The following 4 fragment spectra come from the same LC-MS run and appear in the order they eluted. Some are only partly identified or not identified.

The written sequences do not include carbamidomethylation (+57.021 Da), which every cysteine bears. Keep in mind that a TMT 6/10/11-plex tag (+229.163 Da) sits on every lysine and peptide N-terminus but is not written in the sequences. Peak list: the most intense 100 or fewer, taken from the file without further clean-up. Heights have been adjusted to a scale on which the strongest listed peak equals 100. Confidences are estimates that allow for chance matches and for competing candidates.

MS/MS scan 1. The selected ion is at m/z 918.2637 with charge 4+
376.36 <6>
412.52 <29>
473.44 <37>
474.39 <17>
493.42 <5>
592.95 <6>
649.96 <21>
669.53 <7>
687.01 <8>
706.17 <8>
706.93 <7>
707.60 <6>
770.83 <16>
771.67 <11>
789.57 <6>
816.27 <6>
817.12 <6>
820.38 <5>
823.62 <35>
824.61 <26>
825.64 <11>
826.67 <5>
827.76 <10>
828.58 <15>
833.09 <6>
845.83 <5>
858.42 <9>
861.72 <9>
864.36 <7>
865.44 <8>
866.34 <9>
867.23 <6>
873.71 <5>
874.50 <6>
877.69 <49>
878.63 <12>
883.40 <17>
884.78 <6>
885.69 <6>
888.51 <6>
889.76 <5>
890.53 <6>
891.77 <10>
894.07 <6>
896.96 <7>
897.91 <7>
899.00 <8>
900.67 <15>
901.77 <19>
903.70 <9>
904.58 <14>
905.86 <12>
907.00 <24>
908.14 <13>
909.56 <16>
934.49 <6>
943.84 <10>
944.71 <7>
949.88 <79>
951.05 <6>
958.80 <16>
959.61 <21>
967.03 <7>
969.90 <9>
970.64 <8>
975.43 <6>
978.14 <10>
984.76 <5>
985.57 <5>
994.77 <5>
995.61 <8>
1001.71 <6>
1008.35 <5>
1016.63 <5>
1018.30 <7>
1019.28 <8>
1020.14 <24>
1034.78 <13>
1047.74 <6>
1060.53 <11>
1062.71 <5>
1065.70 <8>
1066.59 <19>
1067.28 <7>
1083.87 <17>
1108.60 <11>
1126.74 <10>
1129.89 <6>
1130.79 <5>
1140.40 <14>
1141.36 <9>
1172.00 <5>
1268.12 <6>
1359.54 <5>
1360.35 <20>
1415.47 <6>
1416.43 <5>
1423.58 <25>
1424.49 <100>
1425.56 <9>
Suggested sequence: KQ(+0.98)VAVAELLENVGQVNEHDGGAQPGPVPK at M+1
Estimated confidence: unlikely
Other possibilities: KQVAVAELLENVGQVNEHDGGAQPGPVPK at M+2 (unlikely); KQVAVAELLEN(+0.98)VGQVNEHDGGAQPGPVPK at M+1 (unlikely); KQVAVAELLENVGQVN(+0.98)EHDGGAQPGPVPK at M+1 (unlikely)
Source protein: Wolframin (WFS1, O76024) | Protein positions: 193-221 | Organism: Homo sapiens
Peak annotations (top candidate): 376.36 (y1+); 473.44 (y2+); 649.96 (b8++); 669.53 (y4+); 823.62 (y6+); 877.69 (b12++); 883.40 (b21+++); 907.00 (b22+++); 949.88 (b23+++); 958.80 (y17++); 985.57 (b5+)

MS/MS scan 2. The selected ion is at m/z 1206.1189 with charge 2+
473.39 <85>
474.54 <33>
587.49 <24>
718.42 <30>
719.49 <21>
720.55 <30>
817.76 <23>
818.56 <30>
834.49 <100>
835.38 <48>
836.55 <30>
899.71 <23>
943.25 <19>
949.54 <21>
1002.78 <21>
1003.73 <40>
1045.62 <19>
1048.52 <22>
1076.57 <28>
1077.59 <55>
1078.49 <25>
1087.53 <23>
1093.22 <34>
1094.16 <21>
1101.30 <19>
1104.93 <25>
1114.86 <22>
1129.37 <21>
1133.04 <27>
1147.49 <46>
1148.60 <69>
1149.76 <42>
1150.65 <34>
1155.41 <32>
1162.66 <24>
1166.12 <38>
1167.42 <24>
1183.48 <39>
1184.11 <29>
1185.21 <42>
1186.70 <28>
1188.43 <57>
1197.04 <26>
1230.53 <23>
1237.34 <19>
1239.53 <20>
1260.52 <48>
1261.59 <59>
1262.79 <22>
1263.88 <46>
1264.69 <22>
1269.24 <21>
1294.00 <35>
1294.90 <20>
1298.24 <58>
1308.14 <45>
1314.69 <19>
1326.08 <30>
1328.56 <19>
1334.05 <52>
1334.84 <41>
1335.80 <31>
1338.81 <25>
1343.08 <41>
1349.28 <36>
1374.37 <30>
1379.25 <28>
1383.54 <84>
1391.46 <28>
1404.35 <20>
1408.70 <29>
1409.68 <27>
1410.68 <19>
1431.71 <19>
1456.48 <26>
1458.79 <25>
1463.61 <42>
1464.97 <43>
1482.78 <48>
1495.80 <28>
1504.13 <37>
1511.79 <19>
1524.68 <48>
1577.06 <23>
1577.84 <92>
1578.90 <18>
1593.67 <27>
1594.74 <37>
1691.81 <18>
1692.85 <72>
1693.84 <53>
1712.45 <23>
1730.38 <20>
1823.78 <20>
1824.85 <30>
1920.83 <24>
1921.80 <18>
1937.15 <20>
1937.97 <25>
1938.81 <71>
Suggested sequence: GDSETDLEALFN(+0.98)AVMNPK at M+1
Estimated confidence: probable
Chemical formula: C99[13C]8H170N22[15N]2O36S | Source protein: Transcriptional coactivator YAP1 (YAP1, P46937) | Protein positions: 59-76 | Organism: Homo sapiens | Stretches of unproven order: G1-T5, N12-A13, P17-K18
Peak annotations: 473.39 (y2+); 474.54 (y2+ isotope); 587.49 (y3+); 718.42 (y4+); 817.76 (y5+); 834.49 (b6+); 835.38 (b6+ isotope); 1003.73 (y7+); 1048.52 (a8+); 1076.57 (b8+); 1147.49 (b9+); 1260.52 (b10+); 1263.88 (y9+); 1264.69 (y9+ isotope); 1463.61 (y11+); 1577.06 (y12+); 1593.67 (b13+); 1691.81 (y13+); 1692.85 (b14+); 1693.84 (b14+ isotope); 1823.78 (b15+); 1920.83 (b16-NH3+); 1921.80 (b16-NH3+ isotope)

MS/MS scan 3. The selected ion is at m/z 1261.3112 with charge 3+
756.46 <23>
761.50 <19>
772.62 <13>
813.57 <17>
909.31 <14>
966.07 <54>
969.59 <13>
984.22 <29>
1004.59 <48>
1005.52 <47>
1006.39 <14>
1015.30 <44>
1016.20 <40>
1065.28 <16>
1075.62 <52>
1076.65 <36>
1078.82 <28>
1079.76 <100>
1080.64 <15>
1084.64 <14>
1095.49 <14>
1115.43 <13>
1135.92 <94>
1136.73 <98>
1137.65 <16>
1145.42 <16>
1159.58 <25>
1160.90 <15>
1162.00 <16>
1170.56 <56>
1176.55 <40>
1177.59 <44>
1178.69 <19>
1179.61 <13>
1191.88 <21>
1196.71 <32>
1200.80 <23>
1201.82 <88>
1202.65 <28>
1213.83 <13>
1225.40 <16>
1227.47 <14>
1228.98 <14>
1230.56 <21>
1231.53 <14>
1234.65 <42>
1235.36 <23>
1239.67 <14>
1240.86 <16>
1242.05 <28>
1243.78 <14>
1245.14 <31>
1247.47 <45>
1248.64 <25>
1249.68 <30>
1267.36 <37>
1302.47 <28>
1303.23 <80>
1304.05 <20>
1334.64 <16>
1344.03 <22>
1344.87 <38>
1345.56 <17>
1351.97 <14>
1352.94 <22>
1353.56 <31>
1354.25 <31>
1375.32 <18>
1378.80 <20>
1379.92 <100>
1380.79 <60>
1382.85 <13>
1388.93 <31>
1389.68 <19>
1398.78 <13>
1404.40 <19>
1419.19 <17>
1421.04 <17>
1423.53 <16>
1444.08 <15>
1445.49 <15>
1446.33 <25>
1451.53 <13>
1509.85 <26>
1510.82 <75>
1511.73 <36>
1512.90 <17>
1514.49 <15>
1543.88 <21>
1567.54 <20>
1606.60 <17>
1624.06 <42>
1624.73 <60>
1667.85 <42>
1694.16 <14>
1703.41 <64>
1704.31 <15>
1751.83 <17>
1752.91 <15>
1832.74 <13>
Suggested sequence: KAMEEFFSDSGELVQ(+0.98)IMMATANENLSAK at M+2
Estimated confidence: likely
Other possibilities: KAMEEFFSDSGELVQIMMATAN(+0.98)ENLSAK at M+2 (unlikely)
Source protein: E3 ubiquitin-protein ligase UBR4 (UBR4, Q5T4S7) | Protein positions: 1395-1422 | Organism: Homo sapiens
Peak annotations (top candidate): 761.50 (y5+ or a3+); 1004.59 (y7+); 1015.30 (b14++); 1075.62 (y8+ or y18++); 1079.76 (b15++); 1135.92 (b16++); 1159.58 (y9-NH3+); 1176.55 (y9+ or y20++); 1201.82 (b17++); 1247.47 (y10+); 1248.64 (y10+ isotope); 1267.36 (b18++); 1353.56 (b20++); 1378.80 (y11+); 1388.93 (b21++); 1509.85 (y12+); 1543.88 (b9+); 1567.54 (b24++); 1624.06 (b25++); 1751.83 (y14+); 1752.91 (y14+ isotope)

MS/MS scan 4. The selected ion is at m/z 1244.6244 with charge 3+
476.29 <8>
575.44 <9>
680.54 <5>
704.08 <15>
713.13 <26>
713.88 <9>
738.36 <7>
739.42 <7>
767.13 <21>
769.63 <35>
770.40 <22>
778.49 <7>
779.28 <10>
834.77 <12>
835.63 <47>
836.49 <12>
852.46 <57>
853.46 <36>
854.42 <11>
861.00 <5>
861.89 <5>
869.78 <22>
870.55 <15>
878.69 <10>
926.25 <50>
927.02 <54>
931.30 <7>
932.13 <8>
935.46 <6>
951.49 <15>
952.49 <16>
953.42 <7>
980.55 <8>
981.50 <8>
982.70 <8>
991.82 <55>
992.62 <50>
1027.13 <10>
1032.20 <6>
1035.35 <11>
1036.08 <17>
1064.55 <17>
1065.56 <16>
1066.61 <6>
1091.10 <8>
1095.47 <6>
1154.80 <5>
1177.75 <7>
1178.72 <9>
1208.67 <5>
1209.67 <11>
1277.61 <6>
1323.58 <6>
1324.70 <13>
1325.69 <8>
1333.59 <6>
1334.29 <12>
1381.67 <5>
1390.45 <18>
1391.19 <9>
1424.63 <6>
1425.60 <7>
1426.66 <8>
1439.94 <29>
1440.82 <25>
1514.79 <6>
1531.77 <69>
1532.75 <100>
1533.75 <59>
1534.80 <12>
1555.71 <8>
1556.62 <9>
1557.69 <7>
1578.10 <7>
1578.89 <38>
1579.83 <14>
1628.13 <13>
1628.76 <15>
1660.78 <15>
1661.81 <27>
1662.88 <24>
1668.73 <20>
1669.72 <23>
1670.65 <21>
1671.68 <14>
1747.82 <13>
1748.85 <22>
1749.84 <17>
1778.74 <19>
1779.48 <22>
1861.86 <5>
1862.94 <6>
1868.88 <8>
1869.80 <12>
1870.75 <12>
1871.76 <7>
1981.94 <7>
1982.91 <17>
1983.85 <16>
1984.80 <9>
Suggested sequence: YECQGLDLDTMISLLSEPQ(+0.98)ELLVNYVSDVR at M+2
Estimated confidence: possible
Other possibilities: YECQGLDLDTMISLLSEPQELLVN(+0.98)YVSDVR at M+2 (unlikely)
Source protein: Cell surface glycoprotein MUC18 (MCAM, P43121) | Protein positions: 318-347 | Organism: Homo sapiens
Peak annotations (top candidate): 575.44 (y5+); 738.36 (y6+); 767.13 (y13++); 852.46 (y7+); 853.46 (y7+ isotope); 951.49 (y8+); 952.49 (a6+); 980.55 (b6+); 991.82 (b15++); 1035.35 (b16++); 1064.55 (y9+); 1095.47 (b7+); 1177.75 (y10+); 1208.67 (b8+); 1323.58 (b9+); 1324.70 (b21-H2O++); 1333.59 (b21++); 1390.45 (b22++); 1424.63 (b10+); 1439.94 (b23++); 1514.79 (y13-H2O+); 1532.75 (y13+); 1533.75 (y13+ isotope); 1555.71 (b11+); 1556.62 (b11+ isotope); 1628.13 (b26++); 1661.81 (y14+); 1662.88 (y14+ isotope); 1668.73 (b12+); 1669.72 (y29++); 1748.85 (y15+); 1749.84 (y15+ isotope); 1778.74 (b29++); 1861.86 (y16+); 1862.94 (y16+ isotope); 1868.88 (b14+); 1981.94 (b15+)

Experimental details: The origin of the sample is Homo sapiens. Digest: trypsin. The peptide ions were fragmented by CID; the mass spectrometer was Orbitrap Fusion Lumos. Fragment m/z values are accurate only to about 0.5.